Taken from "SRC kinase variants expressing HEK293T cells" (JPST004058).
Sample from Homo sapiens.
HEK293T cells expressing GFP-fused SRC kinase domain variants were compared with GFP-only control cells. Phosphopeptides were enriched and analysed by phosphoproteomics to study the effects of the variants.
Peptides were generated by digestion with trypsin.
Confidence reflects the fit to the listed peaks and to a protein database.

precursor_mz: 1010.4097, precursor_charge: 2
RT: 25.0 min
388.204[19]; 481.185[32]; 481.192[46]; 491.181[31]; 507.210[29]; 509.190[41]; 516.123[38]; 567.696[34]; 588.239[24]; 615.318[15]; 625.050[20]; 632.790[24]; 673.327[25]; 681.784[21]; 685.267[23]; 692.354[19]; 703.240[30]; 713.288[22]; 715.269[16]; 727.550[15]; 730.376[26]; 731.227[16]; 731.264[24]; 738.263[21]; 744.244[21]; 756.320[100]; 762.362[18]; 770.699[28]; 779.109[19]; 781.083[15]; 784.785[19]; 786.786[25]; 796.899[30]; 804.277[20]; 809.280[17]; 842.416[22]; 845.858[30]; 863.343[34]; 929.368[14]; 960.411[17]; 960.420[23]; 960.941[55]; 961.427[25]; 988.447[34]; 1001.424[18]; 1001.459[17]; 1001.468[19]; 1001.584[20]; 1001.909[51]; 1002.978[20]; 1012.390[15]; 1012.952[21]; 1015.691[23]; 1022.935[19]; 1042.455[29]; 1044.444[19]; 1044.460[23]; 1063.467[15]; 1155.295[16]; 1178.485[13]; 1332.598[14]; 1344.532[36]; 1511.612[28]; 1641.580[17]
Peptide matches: {"ETDYPAGEDLSES(+79.97)GQVDK": "strong"}
Modified residues: phosphorylation on S13 | Bonds covered: 6 of 17 | From protein: C-Jun-amino-terminal kinase-interacting protein 4 (SPAG9, O60271) | Protein positions: 803-820 | Neutral mass: 2018.805 Da | Residues whose order the peaks leave open: E1-Y4, P5-E8, S13-K18
Assignments:
* 481.192 = a4
* 491.181 = b4-H2O
* 509.190 = b4
* 588.239 = b5-H2O
* 615.318 = y6-H3PO4
* 713.288 = y6
* 756.320 = y14(2+)
* 863.343 = b8
* 929.368 = y8
* 961.427 = precursor-H3PO4(2+)
* 1001.909 = precursor-NH3(2+)
* 1042.455 = y9
* 1178.485 = b11
* 1511.612 = y14
* 1641.580 = b15-H2O